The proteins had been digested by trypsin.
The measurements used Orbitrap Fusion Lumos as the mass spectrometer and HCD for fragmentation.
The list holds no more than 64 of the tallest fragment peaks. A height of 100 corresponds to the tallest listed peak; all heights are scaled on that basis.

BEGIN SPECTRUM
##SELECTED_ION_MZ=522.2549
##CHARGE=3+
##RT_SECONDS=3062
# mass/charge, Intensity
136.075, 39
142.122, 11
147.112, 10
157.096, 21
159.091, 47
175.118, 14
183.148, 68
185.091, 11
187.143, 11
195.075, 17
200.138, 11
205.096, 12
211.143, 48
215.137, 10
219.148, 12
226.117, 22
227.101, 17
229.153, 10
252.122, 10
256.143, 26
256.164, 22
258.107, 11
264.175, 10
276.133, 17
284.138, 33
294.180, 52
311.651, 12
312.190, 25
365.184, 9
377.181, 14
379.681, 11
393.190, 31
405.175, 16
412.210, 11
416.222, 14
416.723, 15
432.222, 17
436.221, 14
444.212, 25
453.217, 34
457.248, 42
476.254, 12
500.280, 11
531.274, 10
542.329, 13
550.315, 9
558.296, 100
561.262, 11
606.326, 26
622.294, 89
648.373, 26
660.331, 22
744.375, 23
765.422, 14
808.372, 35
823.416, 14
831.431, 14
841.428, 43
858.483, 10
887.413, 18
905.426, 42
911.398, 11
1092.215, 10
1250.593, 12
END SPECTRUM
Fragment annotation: 175.118 (y1 +R), 393.190 (y3 +AM[Oxidation]), 622.294 (y5 +TQ), 311.651 (y5²⁺), 808.372 (y6 +W), 905.426 (y7 +P), 453.217 (y7²⁺), 157.096 (b2 +VG), 256.164 (b3 +V), 660.331 (b7), 457.248 (y4-CH4SO), 558.296 (y5-CH4SO), 744.375 (y6-CH4SO), 841.428 (y7-CH4SO), 887.413 (y7-H2O), 444.212 (y7-H2O²⁺), 258.107 (int GAE), 276.133 (int FGA), 405.175 (int FGAE), 159.091 (immonium W)
Proposed peptides:
#1 VGVFGAEPWTQAM[Oxidation]R (confidence 0.99)
Monoisotopic mass: 1563.7504 Da | Mass error: -4.8 ppm | Share of listed intensity explained: 46% | Cleavages seen: 7 of 13